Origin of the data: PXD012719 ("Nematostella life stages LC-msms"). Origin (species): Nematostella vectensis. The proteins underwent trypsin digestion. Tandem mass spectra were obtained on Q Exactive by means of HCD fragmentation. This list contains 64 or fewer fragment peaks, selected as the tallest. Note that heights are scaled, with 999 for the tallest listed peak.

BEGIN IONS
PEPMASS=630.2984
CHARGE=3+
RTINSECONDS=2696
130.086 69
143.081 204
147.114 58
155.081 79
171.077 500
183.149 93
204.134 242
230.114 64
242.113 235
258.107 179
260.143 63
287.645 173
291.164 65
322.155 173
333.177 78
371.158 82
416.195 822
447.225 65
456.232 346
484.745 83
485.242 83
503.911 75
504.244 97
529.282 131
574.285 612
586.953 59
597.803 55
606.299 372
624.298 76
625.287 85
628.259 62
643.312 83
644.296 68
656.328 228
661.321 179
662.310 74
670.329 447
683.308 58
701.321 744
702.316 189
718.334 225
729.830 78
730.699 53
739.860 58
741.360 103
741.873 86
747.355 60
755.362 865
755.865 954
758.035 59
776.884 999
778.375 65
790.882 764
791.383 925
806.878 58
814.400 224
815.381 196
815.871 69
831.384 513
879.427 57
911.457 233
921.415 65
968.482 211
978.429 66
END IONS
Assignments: 130.086 y(1)-NH3 | 147.114 y(1) | 204.134 y(2) | 260.143 b(2) | 291.164 y(3) | 447.225 y(9)-H2O 2+ | 456.232 y(9) 2+ | 484.745 y(10) 2+ | 485.242 y(10) 2+ iso1 | 529.282 y(5) | 624.298 prec-H2O 3+ | 644.296 y(6) | 683.308 y(7)-H2O | 701.321 y(7) | 814.400 y(8) | 815.381 y(18) 2+ | 879.427 y(19) 2+ | 911.457 y(9) | 921.415 b(10) | 968.482 y(10) | 978.429 b(11)
Rank 1: MKGNTGSSGTGPIGDHTSGK (0.99)
PTMs: none; Formula: C75H125N25O30S; Calculated mass: 1887.8745 Da; Mass error: -0.6 ppm; Explained intensity: 22%; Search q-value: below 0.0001; Protein: MAM domain-containing protein (NEMVEDRAFT_v1g110181, A7S9K7); Protein positions: 193-212; Taxon: Nematostella vectensis; Precursor neutral mass: 1887.873 Da; Residues whose order the peaks leave open: G3-T10, H16-T17